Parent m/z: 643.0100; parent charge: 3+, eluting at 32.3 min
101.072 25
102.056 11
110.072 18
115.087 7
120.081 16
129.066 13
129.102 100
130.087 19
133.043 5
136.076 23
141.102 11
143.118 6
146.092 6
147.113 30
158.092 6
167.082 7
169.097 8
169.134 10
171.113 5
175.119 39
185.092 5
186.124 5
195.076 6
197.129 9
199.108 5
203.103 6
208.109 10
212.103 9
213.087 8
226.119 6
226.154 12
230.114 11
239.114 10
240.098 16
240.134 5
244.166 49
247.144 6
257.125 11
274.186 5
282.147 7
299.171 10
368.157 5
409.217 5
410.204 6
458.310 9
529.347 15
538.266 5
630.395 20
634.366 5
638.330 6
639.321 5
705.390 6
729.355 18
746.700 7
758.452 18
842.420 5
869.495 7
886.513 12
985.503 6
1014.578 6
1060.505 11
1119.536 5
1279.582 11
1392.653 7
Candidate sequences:
#1 QGLQQTQQQQQTAALVR as its M+1 isotope (probable)
PTMs: none
Formula: C79H136N28O28
Theoretical neutral mass: 1925.0079 Da
Matched intensity: 25%
Precursor neutral mass: 1926.008 Da (M+1 peak)
Peak labels:
a1 101.072
a2 158.092
y1 175.119
y2 274.186
b3-NH3 282.147
b3 299.171
b4-H2O 409.217
b4-NH3 410.204
y4 458.310
y5 529.347
b5-NH3 538.266
y6 630.395
b6-H2O 638.330
y7 758.452
y8 886.513
y9 1014.578

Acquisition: The sample material stems from Homo sapiens. Experimental condition: material: peripheral blood mononuclear cells; treatment: untreated control; extract: nuclear proteins; method: Q Exactive LC-MS/MS. Enzyme used for proteolysis: trypsin. How were the ions fragmented? By HCD.